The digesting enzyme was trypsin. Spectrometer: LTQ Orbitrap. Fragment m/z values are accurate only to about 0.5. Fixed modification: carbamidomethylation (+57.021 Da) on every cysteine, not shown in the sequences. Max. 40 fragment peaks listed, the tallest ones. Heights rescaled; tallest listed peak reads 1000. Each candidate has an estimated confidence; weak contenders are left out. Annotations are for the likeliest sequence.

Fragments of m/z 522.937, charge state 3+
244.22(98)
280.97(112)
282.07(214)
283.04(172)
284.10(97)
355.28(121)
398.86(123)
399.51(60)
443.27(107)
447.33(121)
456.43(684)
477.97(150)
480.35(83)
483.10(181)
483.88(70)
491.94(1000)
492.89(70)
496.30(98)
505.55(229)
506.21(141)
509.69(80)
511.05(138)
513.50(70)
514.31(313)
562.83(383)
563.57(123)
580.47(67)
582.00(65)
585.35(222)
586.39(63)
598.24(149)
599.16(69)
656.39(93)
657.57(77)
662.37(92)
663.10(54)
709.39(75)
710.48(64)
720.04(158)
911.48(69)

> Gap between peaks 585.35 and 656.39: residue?
The interval measures 71.04 and matches alanine (A), residue mass 71.04.

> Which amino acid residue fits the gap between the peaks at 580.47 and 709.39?
The residue matching the gap of 128.92 is glutamate (E), residue mass 129.04.

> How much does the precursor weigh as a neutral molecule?
Subtract 1.00728 from the m/z and multiply the result by 3: 1565.789 Da.

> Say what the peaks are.
y2 +PK (244.22), y4 +AK (443.27), y5 +A (514.31), y6 +A (585.35), y7 +A (656.39), b5 (580.47), b6 +E (709.39), b7++ +S (398.86), b8 +D (911.48), b8++ (456.43), b9++ +A (491.94), b11++ +AA (562.83), b12++ +A (598.24), b13++ +K (662.37), y5-H2O (496.30), b8-H2O++ (447.33), b6++ or y3-NH3 (355.28), y6 isotope (586.39)

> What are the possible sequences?
1) HRQSAESDAAAAKPK: 99%